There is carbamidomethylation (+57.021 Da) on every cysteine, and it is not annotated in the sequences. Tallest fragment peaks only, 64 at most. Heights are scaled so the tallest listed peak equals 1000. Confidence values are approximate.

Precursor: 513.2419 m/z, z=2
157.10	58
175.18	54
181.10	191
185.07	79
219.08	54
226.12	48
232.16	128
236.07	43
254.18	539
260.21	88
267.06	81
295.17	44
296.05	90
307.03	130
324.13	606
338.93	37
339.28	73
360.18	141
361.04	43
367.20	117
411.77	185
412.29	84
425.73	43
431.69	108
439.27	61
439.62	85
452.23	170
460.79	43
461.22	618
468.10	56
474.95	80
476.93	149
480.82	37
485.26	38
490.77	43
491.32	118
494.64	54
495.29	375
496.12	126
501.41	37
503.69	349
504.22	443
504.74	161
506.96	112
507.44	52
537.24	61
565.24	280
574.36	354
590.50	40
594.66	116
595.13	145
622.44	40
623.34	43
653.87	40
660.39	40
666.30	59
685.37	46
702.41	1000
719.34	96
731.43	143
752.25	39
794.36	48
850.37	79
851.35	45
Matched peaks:
m/z 175.18: y1 +R
m/z 232.16: y2 +G
m/z 360.18: y3 +Q
m/z 461.22: y4 +T
m/z 574.36: y5 +I
m/z 702.41: y6 +Q
m/z 431.69: y7²⁺ +C
m/z 324.13: b2 +YC
m/z 452.23: b3 +Q
m/z 565.24: b4 +I
m/z 666.30: b5 +T
m/z 794.36: b6 +Q
m/z 851.35: b7 +G
m/z 157.10: y1-H2O
m/z 685.37: y6-NH3
m/z 296.05: a2
m/z 537.24: a4
m/z 504.22: precursor-H2O²⁺
m/z 361.04: y3 13C
Peptide matches: {"YCQITQGR": "near certain, 99%"}
PTMs: only the fixed ones
Formula: C42H68N14O14S
Precursor mass error: -6.6 ppm
Share of listed intensity explained: 48%
Protein match: Coenzyme Q-binding protein COQ10 START domain-containing protein (AB1Y20_002968, A0AB34JAU7)
Taxon: Prymnesium parvum
Order not shown by the fragments: none

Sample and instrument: Species: Prymnesium parvum. Conditions of this sample: strain: 12B1; material: lyophilized cell pellet; extract: tryptic peptides (urea/SDS lysate). The proteins were cleaved with trypsin. Note that the data were acquired on Orbitrap Fusion with CID fragmentation. Expect fragment mass errors of up to 0.5 m/z.